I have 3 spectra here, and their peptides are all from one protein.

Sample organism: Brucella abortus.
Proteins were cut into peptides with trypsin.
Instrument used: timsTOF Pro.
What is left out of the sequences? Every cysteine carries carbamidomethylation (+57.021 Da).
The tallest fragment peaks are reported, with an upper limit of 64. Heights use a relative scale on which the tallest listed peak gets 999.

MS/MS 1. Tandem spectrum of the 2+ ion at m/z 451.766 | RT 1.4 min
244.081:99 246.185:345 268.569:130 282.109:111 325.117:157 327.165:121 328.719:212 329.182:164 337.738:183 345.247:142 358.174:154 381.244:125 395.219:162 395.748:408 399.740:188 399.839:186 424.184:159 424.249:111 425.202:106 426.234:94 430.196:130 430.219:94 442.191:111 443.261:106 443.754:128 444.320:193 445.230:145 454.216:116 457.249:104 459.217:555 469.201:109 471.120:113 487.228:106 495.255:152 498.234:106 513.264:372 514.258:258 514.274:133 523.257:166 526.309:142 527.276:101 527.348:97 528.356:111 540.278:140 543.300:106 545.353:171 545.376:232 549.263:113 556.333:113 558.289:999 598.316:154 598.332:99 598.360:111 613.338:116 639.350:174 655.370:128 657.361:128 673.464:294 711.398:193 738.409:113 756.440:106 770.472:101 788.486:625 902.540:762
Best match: NDKTVVVK (prob. 0.90)
Assigned peaks:
246.185 → y2
345.247 → y3
444.320 → y4
545.376 → y5
673.464 → y6
788.486 → y7
358.174 → b3
459.217 → b4
558.289 → b5
657.361 → b6
329.182 → b6++
756.440 → b7
527.348 → y5-H2O
328.719 → y6-NH3++
770.472 → y7-H2O
442.191 → b4-NH3
540.278 → b5-H2O
639.350 → b6-H2O
738.409 → b7-H2O
443.261 → p-NH3++
902.540 → p

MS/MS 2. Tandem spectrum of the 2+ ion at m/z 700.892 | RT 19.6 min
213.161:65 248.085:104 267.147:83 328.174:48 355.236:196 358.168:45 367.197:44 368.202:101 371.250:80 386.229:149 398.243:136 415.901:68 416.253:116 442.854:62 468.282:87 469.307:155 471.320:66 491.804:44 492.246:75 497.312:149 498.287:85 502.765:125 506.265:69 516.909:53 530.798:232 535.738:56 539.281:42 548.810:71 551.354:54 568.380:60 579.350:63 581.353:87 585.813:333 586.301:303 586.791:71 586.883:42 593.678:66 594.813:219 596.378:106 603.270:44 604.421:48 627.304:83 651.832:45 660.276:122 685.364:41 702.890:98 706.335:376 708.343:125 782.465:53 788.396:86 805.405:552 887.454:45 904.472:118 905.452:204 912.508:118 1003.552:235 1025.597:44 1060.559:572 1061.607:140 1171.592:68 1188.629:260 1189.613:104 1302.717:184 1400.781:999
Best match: VLQGVVVSDKNDK (prob. 0.99)
Assigned peaks:
706.335 → y6
805.405 → y7
904.472 → y8
1003.552 → y9
1060.559 → y10
1188.629 → y11
594.813 → y11++
213.161 → b2
398.243 → b4
497.312 → b5
596.378 → b6
782.465 → b8
1025.597 → b10
358.168 → y3-H2O
887.454 → y8-NH3
1171.592 → y11-NH3
585.813 → y11-H2O++
586.301 → y11-NH3++
579.350 → b6-NH3
568.380 → a6
1400.781 → p
355.236 → int(GVVV)

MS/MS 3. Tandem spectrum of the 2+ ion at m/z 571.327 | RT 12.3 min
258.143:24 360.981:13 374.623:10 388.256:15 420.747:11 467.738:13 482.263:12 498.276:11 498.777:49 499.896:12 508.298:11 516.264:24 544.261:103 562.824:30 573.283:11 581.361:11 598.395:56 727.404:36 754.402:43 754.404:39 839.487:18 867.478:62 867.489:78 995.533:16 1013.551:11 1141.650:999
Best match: RYSHPLLQK (prob. 0.99)
Assigned peaks:
388.256 → y3
598.395 → y5
544.261 → b4
754.402 → b6
867.478 → b7
995.533 → b8
498.276 → b8++
258.143 → y2-NH3
581.361 → y5-NH3
839.487 → a7
562.824 → p-NH3++
1141.650 → p

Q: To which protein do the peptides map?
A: Small ribosomal subunit protein uS17 (rpsQ, Q57CR7).

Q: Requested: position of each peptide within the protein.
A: VLQGVVVSDKNDK (5-17), NDKTVVVK (15-22), RYSHPLLQK (26-34).

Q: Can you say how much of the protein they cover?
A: Residue count: 27 covered of 80 total (34%).